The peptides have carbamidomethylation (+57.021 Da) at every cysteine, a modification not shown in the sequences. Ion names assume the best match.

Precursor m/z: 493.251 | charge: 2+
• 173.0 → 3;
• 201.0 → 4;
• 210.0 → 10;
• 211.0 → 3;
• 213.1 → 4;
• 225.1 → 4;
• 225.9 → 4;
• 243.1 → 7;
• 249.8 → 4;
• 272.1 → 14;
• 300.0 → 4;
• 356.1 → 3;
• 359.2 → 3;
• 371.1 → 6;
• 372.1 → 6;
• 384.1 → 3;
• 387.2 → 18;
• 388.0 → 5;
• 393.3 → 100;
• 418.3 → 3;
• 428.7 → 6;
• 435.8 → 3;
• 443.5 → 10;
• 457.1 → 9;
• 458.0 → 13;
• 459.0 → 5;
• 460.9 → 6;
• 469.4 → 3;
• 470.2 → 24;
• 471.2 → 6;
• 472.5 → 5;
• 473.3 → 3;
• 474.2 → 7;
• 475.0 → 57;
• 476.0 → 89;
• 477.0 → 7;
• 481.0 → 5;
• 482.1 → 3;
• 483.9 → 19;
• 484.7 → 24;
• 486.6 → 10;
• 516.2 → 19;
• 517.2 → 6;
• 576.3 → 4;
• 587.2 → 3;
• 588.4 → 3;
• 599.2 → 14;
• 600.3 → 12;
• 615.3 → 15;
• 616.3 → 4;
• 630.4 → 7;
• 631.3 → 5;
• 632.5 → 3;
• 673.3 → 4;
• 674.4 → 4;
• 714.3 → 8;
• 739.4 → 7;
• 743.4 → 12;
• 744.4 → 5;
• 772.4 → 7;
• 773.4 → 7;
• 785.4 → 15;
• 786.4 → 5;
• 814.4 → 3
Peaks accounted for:
y2 +PR	272.1
y3 +D	387.2
y4 +E	516.2
y5 +V	615.3
y6 +Q	743.4
b2 +(ac)-SL	243.1
b3 +Q	371.1
b4 +V	470.2
b5 +E	599.2
b6 +D	714.3
b2-H2O	225.1
y3 iso1	388.0
b4 iso1	471.2
y4 iso1	517.2
y5 iso1	616.3
y6 iso1	744.4
Best candidate: (ac)-SLQVEDPR (secure)
PTMs: acetylation on the N-terminus; Molecular formula: C41H68N12O16; Theoretical neutral mass: 984.4876 Da; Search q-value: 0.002

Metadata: Proteins were proteolysed with trypsin. The method of fragmentation was CID. The fragment scans are low resolution (about ±0.5 m/z).